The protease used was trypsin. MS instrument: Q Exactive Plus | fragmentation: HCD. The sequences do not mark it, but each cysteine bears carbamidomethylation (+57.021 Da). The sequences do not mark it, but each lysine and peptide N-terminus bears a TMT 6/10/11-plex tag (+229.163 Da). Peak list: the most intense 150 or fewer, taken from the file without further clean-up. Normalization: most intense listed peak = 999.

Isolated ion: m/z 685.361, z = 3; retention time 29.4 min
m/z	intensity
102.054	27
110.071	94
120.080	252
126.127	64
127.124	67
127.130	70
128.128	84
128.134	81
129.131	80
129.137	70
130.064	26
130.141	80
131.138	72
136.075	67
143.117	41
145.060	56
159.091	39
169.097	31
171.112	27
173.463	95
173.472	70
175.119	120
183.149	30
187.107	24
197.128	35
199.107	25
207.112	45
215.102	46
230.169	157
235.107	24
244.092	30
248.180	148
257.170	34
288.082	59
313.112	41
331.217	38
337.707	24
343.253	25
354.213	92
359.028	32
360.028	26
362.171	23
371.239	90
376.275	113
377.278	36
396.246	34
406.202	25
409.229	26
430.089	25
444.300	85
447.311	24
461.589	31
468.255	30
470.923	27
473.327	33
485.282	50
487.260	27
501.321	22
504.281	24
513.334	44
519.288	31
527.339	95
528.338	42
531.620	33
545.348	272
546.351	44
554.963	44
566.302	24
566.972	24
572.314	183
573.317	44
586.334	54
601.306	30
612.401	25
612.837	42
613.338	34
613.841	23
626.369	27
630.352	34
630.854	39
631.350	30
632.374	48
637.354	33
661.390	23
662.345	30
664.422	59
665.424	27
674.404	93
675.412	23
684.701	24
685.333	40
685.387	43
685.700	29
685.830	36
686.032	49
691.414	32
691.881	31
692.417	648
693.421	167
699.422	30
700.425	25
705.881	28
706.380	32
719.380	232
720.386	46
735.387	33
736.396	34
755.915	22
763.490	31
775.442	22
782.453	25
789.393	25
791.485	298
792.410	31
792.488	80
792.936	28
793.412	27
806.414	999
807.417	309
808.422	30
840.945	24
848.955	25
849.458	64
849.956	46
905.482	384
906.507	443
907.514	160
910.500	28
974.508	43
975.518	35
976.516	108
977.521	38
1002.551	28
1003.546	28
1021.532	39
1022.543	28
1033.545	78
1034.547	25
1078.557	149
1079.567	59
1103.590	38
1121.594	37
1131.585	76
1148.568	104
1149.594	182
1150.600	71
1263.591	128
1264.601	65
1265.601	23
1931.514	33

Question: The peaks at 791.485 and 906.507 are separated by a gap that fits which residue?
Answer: The spacing comes out at 115.022. That corresponds to aspartate (D), residue mass 115.027.

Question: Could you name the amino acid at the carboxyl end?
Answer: Arginine, symbol R.

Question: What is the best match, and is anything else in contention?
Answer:
1. TITFVDN[+0.9840]GAVSFSNPVR | high, 99%

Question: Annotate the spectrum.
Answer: 120.080 immonium F, 126.127 reporter, 127.124 reporter, 127.130 reporter, 128.128 reporter, 128.134 reporter, 129.131 reporter, 129.137 reporter, 130.141 reporter, 131.138 reporter, 143.117 int AV-CO, 169.097 int VS-H2O, 171.112 int AV, 175.119 y1, 187.107 int VS, 197.128 int PV, 207.112 int SF-CO, 215.102 int VD, 230.169 intact tag, 235.107 int SF, 244.092 int N[+0.9840]GA, 288.082 int DN[+0.9840]G, 331.217 b1, 354.213 y3-NH3, 362.171 int FVD, 371.239 y3, 444.300 b2, 468.255 y4-NH3, 485.282 y4, 527.339 b3-H2O, 528.338 b3-H2O 13C, 545.348 b3, 546.351 b3 13C, 572.314 y5, 573.317 y5 13C, 664.422 a4, 665.424 a4 13C, 674.404 b4-H2O, 675.412 b4-H2O 13C, 692.417 b4, 693.421 b4 13C, 719.380 y6, 720.386 y6 13C, 763.490 a5, 789.393 y7-NH3, 791.485 b5, 792.488 b5 13C, 806.414 y7, 807.417 y7 13C, 808.422 y7 13C2, 905.482 y8, 906.507 b6, 907.514 b6 13C, 976.516 y9, 977.521 y9 13C, 1021.532 b7, 1022.543 b7 13C, 1033.545 y10, 1034.547 y10 13C, 1078.557 b8, 1079.567 b8 13C, 1121.594 a9, 1131.585 b9-H2O, 1148.568 y11, 1149.594 b9, 1150.600 b9 13C, 1263.591 y12, 1264.601 y12 13C, 1265.601 y12 13C2

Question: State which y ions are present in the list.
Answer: y1, y3, y4, y5, y6, y7, y8, y9, y10, y11 and y12.